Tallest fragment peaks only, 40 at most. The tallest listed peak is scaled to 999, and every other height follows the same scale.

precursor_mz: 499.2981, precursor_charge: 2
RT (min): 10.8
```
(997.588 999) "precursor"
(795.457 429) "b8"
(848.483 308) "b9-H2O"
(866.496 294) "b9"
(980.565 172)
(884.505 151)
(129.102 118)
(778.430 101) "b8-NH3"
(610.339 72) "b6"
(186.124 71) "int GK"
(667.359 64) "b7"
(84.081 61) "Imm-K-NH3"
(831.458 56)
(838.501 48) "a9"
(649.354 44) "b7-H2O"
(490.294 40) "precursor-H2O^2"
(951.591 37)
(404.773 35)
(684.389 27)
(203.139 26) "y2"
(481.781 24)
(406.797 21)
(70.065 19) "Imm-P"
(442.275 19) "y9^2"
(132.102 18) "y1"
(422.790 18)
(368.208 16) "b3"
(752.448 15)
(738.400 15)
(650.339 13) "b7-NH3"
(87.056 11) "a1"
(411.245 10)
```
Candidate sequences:
- NPRGGKGKAL	99%
Modified residues: none; Formula: C42H76N16O12; Monoisotopic mass: 996.5829 Da; Intensity explained: 79%; Cleavages seen: 6 of 9; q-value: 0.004; Protein: Sphingosine kinase 1 (SPHK1, Q9NYA1); Protein positions: 22-31; Organism: Homo sapiens; Precursor neutral mass: 996.582 Da

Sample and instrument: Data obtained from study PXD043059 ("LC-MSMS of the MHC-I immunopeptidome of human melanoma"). Sample from Homo sapiens. Sample preparation did not include digestion with a protease. These spectra were measured on orbitrap.